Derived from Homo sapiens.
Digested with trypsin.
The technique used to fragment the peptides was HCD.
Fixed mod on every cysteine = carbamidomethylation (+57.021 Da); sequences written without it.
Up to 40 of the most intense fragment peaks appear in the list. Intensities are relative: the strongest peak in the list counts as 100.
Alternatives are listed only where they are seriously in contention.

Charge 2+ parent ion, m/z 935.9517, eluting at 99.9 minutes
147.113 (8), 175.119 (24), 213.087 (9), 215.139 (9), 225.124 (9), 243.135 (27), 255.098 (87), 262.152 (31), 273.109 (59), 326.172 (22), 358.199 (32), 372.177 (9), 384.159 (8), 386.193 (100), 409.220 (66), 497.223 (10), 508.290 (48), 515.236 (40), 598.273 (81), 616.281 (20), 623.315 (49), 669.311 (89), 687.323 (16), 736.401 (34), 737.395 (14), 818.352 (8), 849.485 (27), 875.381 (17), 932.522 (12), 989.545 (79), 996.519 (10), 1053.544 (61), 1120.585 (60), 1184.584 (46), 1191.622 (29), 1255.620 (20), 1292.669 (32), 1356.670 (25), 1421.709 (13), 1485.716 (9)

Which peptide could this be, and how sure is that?
(+42.01)-TELETAMGM(+15.99)IIDVFSR
P(correct): 99%

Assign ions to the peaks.
175.119: y1, 262.152: y2, 409.220: y3, 508.290: y4, 623.315: y5, 736.401: y6, 849.485: y7, 996.519: y8, 1053.544: y9, 1184.584: y10, 1255.620: y11, 1356.670: y12, 1485.716: y13, 273.109: b2, 386.193: b3, 515.236: b4, 616.281: b5, 687.323: b6, 875.381: b8, 932.522: y8-CH4SO, 989.545: y9-CH4SO, 1120.585: y10-CH4SO, 1191.622: y11-CH4SO, 1292.669: y12-CH4SO, 1421.709: y13-CH4SO, 255.098: b2-H2O, 497.223: b4-H2O, 598.273: b5-H2O, 669.311: b6-H2O, 358.199: a3, 215.139: internal EL-CO, 225.124: internal EL-H2O, 243.135: internal EL, 372.177: internal ELE

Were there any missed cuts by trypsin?
Zero missed sites.

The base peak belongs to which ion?
m/z 386.193 represents b3, namely the first 3 residues (TEL), charge 1+.